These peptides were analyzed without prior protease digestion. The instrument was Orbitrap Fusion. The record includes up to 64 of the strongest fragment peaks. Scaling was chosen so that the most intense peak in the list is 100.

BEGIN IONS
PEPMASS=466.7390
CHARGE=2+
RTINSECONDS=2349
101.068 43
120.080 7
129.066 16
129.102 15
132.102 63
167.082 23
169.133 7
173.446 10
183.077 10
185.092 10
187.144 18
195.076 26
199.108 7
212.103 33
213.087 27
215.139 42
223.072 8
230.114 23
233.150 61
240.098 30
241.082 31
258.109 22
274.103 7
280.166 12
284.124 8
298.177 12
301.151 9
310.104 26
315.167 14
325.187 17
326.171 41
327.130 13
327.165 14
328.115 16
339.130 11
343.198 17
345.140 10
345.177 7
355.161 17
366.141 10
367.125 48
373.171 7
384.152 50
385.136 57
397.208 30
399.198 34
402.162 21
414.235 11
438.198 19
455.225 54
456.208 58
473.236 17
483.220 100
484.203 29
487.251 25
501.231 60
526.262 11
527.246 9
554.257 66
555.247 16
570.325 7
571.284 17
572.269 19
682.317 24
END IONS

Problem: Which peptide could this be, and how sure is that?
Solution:
#1 QESGVAQTL: very high, 99%

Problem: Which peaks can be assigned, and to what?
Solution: 132.102 (y1+); 233.150 (y2+); 258.109 (b2+); 345.140 (b3+); 402.162 (b4+); 501.231 (b5+); 572.269 (b6+); 215.139 (y2-H2O+); 343.198 (y3-H2O+); 414.235 (y4-H2O+); 570.325 (y6-H2O+); 240.098 (b2-H2O+); 241.082 (b2-NH3+); 327.130 (b3-H2O+); 328.115 (b3-NH3+); 384.152 (b4-H2O+); 385.136 (b4-NH3+); 483.220 (b5-H2O+); 484.203 (b5-NH3+); 554.257 (b6-H2O+); 555.247 (b6-NH3+); 682.317 (b7-H2O+); 230.114 (a2+); 473.236 (a5+); 274.103 (ESG internal); 301.151 (AQT internal); 315.167 (SGVA internal); 373.171 (ESGV internal)